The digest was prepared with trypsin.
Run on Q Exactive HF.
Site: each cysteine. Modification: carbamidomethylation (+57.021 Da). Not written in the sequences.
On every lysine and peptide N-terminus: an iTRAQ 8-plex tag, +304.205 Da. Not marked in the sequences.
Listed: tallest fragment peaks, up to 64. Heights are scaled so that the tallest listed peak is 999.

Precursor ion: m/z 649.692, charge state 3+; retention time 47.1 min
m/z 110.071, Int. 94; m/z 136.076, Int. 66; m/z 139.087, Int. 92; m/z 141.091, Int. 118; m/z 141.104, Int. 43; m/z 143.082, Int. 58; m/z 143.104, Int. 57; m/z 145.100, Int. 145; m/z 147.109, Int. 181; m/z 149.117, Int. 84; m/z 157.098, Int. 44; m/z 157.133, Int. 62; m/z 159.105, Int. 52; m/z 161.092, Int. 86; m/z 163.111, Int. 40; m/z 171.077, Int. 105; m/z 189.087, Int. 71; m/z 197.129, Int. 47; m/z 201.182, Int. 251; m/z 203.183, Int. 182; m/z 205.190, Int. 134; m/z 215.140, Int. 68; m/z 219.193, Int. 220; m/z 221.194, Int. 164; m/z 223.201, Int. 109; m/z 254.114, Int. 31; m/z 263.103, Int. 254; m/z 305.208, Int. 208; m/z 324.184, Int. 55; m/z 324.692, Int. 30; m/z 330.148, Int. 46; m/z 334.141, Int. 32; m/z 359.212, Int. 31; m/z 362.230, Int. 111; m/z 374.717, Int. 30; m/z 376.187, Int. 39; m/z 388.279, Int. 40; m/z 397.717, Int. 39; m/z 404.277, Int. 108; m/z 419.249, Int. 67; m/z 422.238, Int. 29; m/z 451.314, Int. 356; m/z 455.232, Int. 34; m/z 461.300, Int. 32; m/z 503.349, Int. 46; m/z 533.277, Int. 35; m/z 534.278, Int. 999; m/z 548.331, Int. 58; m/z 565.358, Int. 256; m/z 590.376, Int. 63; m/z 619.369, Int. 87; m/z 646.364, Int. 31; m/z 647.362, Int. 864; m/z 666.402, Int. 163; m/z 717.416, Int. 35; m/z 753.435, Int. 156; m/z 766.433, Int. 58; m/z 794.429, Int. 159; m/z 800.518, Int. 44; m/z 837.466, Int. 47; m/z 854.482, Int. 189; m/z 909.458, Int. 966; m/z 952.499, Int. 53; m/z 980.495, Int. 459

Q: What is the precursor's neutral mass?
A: Applying (m/z − 1.00728) × 3 yields 1946.054 Da.

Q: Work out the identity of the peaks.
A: {"451.31": "y1 +K", "565.36": "y2 +N", "666.40": "y3 +T", "753.44": "y4 +S", "854.48": "y5 +T", "362.23": "b1 +G", "419.25": "b2 +G", "534.28": "b3 +D", "647.36": "b4 +L", "794.43": "b5 +F", "909.46": "b6 +D", "980.50": "b7 +A", "548.33": "y2-NH3", "619.37": "a4", "766.43": "a5", "952.50": "a7", "161.09": "internal-TS-CO", "171.08": "internal-TS-H2O", "189.09": "internal-TS", "263.10": "internal-FD", "305.21": "intact tag"}

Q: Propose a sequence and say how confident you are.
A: GGDLFDAITSTNK (99%)

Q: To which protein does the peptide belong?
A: Serine/threonine-protein kinase DCLK1 (DCLK1, A0A452FQ44), residues 471 to 483.

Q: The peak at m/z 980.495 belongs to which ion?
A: The signal at m/z 980.495 is annotated b7: the first 7 residues (GGDLFDA), charge 1+.